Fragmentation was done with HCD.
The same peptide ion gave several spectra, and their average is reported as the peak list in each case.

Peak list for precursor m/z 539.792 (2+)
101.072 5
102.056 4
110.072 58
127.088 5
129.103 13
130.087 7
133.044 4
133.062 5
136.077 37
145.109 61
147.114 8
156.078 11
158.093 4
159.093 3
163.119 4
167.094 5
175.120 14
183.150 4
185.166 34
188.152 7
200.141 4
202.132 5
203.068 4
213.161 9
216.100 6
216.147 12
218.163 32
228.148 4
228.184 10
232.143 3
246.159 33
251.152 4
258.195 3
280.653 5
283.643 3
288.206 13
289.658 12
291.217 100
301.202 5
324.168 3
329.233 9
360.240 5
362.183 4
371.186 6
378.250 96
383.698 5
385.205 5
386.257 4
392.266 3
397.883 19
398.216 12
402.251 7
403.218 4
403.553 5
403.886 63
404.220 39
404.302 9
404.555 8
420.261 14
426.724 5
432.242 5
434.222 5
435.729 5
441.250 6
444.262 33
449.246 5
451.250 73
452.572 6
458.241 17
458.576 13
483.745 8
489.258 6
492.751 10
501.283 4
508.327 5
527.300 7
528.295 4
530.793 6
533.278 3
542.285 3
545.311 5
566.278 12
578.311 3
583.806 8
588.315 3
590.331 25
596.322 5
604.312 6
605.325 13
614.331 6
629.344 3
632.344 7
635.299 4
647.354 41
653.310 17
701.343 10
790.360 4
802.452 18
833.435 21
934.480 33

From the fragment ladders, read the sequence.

Precursor: m/z 539.792; charge: 2+; neutral mass: 1077.569 Da.

y ladder as read from the C-terminus, with water plus a proton (19.018) as the base:
y1 291.217: +272.199 = K(+144.10)
y2 378.250: +87.033 = S
y4 590.331: +212.081 = a gap (could be D + P, in either order)
y5 647.354: +57.023 = G
y6 833.435: +186.081 = W
Interval from the last y ion to the full peptide (MH+): 245.14 = T with the terminal +144.10

The b ladder begins at 1.007 (a proton) and is read from the N-terminus:
b1 246.159: +245.152 = T with the terminal +144.10
b2 432.242: +186.083 = W
b3 489.258: +57.016 = G
b5 701.343: +212.085 = a gap (could be D + P, in either order)
From: last b ion; to: whole peptide (MH+ - H2O); difference: 359.22 = a gap (could be K(+144.10) + S, in either order)

Partial sequence: [+144.1021]-TWG[212.085]SK[+144.1021].

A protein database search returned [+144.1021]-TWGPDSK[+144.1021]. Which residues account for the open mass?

The gap of 212.085 is PD, calculated 212.080.
Its calculated mass is 1077.570 Da, and the precursor gives 1077.569.

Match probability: 0.98
Peak labels: 291.22 (y1 +K[+144.1021]) | 378.25 (y2 +S) | 590.33 (y4 +PD) | 647.35 (y5 +G) | 833.44 (y6 +W) | 246.16 (b1 +[+144.1021]-T) | 432.24 (b2 +W) | 489.26 (b3 +G) | 701.34 (b5 +PD) | 360.24 (y2-H2O) | 629.34 (y5-H2O) | 218.16 (a1) | 530.79 (precursor-H2O^2) | 159.09 (immonium W) | 145.11 (intact tag)